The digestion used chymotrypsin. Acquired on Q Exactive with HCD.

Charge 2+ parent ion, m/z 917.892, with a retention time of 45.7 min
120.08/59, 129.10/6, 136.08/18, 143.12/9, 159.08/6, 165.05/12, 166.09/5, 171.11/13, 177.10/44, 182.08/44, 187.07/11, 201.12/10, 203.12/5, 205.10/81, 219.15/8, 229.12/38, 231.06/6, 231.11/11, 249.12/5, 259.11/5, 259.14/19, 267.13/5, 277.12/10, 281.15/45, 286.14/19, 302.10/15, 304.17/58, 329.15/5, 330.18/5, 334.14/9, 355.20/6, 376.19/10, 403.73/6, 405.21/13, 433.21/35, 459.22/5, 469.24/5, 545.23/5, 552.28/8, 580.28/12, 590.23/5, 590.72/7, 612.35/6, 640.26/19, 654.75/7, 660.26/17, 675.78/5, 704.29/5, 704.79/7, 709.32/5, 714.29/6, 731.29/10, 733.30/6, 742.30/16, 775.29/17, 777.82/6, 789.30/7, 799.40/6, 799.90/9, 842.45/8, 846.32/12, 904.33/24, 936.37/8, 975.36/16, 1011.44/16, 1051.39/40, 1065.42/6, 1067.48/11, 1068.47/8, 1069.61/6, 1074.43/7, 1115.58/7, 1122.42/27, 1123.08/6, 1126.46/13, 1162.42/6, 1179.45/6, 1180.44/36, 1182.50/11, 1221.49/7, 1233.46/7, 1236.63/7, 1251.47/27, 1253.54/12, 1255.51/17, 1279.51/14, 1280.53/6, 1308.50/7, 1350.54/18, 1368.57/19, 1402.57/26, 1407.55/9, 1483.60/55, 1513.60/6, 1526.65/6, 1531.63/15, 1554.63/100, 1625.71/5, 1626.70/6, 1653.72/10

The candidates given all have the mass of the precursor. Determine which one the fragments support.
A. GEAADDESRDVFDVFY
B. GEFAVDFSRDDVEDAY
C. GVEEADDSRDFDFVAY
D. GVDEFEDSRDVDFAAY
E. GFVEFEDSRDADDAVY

GFVEFEDSRDADDAVY, listed as E.

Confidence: firm, 99%
Fragment ions: {"182.08": "y1", "281.15": "y2", "1011.44": "y9", "1126.46": "y10", "1255.51": "y11", "1402.57": "y12", "1531.63": "y13", "205.10": "b2", "304.17": "b3", "433.21": "b4", "580.28": "b5", "709.32": "b6", "1067.48": "b9", "1182.50": "b10", "1253.54": "b11", "1368.57": "b12", "1483.60": "b13", "742.30": "b13(2+)", "1554.63": "b14", "777.82": "b14(2+)", "1653.72": "b15", "1513.60": "y13-H2O", "733.30": "b13-H2O(2+)", "177.10": "a2", "405.21": "a4", "552.28": "a5", "1625.71": "a15", "143.12": "int AV-CO", "159.08": "int DA-CO", "171.11": "int AV", "187.07": "int DA", "201.12": "int VE-CO", "229.12": "int VE", "231.06": "int DD", "249.12": "int EF-CO", "259.11": "int EF-H2O", "277.12": "int EF", "286.14": "int DAV", "302.10": "int DAD", "376.19": "int FVE", "120.08": "Imm-F", "136.08": "Imm-Y"}